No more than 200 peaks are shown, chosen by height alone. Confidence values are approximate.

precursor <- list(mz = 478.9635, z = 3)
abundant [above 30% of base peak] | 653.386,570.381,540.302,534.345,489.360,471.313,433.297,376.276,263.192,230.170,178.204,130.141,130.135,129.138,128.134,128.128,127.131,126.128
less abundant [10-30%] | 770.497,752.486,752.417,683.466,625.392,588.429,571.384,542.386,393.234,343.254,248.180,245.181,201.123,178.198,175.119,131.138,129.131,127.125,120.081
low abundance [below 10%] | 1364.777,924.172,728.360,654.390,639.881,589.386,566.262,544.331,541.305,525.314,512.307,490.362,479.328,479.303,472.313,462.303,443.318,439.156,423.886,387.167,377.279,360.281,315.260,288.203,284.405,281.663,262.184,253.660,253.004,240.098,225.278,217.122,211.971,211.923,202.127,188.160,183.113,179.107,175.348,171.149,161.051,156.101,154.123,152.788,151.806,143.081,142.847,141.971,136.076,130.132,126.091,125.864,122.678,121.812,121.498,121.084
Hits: {"(tmt)-IQVLSMTGK(tmt)": 0.99}
Formula: C58[13C]8H117N13[15N]2O17S
Calculated mass: 1433.8682 Da
Precursor error: +0.4 ppm
Explained intensity: 55%
Backbone bonds with an ion: 8 of 8
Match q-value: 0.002
Protein match: Mitochondrial ornithine transporter 1 (Slc25a15, Q9WVD5)
Location: 237-245
Precursor neutral mass: 1433.869 Da
Peak assignments: 376.276 [y1]; 433.297 [y2]; 534.345 [y3]; 752.417 [y5]; 343.254 [b1]; 471.313 [b2]; 570.381 [b3]; 683.466 [b4]; 770.497 [b5]; 752.486 [b5-H2O]; 315.260 [a1]; 443.318 [a2]; 542.386 [a3]; 230.170 [tag ion]; 126.128 [reporter]; 127.125 [reporter]; 127.131 [reporter]; 128.128 [reporter]; 128.134 [reporter]; 129.131 [reporter]; 129.138 [reporter]; 130.132 [reporter]; 130.135 [reporter]; 130.141 [reporter]; 131.138 [reporter]; 377.279 [y1 isotope]; 472.313 [b2 isotope]; 571.384 [b3 isotope]

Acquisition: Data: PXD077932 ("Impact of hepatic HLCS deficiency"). Species of origin: Mus musculus. Recorded for this sample: run type: fraction series; material: liver; genotype: Hlcs floxed; time: 24 h fasted; tmt mix: eGFP-injected control and iCre-injected Hlcs liver knockout; fraction: 24. For digestion, trypsin was used. Mass spectrometer: Orbitrap Fusion Lumos. Fragmentation method: HCD.